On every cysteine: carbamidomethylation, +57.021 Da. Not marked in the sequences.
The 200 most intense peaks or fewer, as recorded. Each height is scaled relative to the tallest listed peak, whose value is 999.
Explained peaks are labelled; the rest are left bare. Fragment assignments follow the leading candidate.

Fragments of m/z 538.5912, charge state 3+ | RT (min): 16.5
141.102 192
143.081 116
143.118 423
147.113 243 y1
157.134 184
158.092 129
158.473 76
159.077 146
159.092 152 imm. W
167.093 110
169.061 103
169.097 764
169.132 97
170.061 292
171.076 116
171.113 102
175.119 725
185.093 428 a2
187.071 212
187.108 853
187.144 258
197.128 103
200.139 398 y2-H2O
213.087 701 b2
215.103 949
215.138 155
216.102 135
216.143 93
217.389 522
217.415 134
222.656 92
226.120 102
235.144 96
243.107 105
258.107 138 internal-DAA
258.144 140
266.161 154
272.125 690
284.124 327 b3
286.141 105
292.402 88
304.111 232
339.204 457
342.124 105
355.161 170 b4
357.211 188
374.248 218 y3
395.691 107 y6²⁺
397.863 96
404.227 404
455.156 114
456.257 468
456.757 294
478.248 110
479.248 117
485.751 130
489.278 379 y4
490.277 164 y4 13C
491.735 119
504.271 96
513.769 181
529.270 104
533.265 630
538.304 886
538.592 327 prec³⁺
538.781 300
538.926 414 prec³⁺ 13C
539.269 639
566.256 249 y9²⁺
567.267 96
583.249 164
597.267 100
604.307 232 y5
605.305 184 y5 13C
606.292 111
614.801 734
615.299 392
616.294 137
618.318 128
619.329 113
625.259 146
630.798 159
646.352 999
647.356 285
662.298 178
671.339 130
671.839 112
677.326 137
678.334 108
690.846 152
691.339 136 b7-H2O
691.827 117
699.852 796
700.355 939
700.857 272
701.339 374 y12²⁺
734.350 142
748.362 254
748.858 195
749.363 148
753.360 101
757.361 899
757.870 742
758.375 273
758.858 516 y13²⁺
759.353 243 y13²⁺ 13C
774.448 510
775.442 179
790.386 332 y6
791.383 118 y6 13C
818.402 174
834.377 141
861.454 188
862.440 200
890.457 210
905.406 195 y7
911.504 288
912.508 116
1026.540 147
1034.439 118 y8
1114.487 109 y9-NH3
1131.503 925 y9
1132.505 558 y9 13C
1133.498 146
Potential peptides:
* PDAAKPEDWDDRAK, secure
Theoretical neutral mass: 1612.7481 Da | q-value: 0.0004 | Species: Bos taurus | Specificity: one end was not made by the enzyme | Order not fixed by the main ion series: R12-A13

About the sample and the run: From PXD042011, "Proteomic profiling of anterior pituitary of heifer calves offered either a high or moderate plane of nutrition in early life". The sample derives from Bos taurus. Sample conditions: material: anterior pituitary; time: 21 weeks of age. Digest: trypsin. Setup: Q Exactive HF, HCD.